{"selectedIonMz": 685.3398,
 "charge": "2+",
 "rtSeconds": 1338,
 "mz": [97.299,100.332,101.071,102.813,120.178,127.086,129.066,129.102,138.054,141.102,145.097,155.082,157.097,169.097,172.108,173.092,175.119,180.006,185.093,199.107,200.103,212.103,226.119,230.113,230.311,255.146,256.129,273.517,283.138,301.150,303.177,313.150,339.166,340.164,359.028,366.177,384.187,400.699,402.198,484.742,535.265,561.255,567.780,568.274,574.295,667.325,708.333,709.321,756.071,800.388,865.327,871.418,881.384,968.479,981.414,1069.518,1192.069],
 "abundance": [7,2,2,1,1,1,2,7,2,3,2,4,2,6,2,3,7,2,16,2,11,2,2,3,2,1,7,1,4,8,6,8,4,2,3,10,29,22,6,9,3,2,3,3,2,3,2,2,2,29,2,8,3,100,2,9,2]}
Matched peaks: 175.119 y1 +R; 303.177 y3 +AG; 574.295 y6 +AAE; 800.388 y8 +PE; 400.699 y8²⁺; 871.418 y9 +A; 968.479 y10 +P; 484.742 y10²⁺; 1069.518 y11 +T; 535.265 y11²⁺; 129.066 b2 +GA; 200.103 b3 +A; 301.150 b4 +T; 402.198 b5 +T; 283.138 b4-H2O; 384.187 b5-H2O; 101.071 a2; 172.108 a3; 141.102 internal PA-CO; 145.097 internal AT-CO; 155.082 internal AT-H2O; 169.097 internal PA; 173.092 internal AT; 199.107 internal TP
ID: GAATTPAPEAAEAGR
Reliability: 99%
Molecular formula: C56H92N18O22 | Theoretical neutral mass: 1368.6634 Da | Precursor error: +1.2 ppm | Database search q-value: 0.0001 | Source protein: Ubiquitin carboxyl-terminal hydrolase family 2 protein (TGGT1_289330, S7UQR8) | Location: 451-465 | Protein's organism: Toxoplasma gondii | Residues whose order the peaks leave open: G1-A2, P8-E9, A10-E12, A13-G14

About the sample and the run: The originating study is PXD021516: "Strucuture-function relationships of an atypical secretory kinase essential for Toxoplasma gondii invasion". In terms of species, the sample is from Toxoplasma gondii GT1. Digestion enzyme: trypsin. Acquisition instrument: Q Exactive Plus.